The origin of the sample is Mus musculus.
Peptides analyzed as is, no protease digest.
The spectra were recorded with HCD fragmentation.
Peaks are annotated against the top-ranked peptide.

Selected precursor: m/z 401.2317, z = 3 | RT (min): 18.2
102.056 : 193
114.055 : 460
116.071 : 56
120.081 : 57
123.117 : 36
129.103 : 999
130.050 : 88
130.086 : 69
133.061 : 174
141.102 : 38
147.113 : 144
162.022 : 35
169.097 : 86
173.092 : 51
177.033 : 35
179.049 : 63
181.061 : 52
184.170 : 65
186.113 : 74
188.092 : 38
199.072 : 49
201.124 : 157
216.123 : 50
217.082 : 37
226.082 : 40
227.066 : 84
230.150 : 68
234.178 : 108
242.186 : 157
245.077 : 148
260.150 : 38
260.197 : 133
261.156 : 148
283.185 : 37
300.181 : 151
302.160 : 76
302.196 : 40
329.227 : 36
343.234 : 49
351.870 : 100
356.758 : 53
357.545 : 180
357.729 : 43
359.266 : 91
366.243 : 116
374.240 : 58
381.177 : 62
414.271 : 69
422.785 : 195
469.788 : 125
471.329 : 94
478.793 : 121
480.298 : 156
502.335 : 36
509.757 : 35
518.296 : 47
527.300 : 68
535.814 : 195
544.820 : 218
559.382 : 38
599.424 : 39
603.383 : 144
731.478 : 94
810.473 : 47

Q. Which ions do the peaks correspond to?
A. y1 at 133.06, y2 at 261.16, y3 at 374.24, y4 at 502.34, y5 at 603.38, y5++ at 302.20, y6 at 731.48, y6++ at 366.24, y7++ at 422.79, y8++ at 480.30, y9++ at 544.82, b1 at 114.06, y6-NH3++ at 357.73, y7-NH3++ at 414.27, y9-H2O++ at 535.81, internal-IKT at 343.23, internal-IKTK at 471.33, Imm-E at 102.06

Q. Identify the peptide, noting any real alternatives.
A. [Acetyl]-AEDIKTKIKN, probability 0.99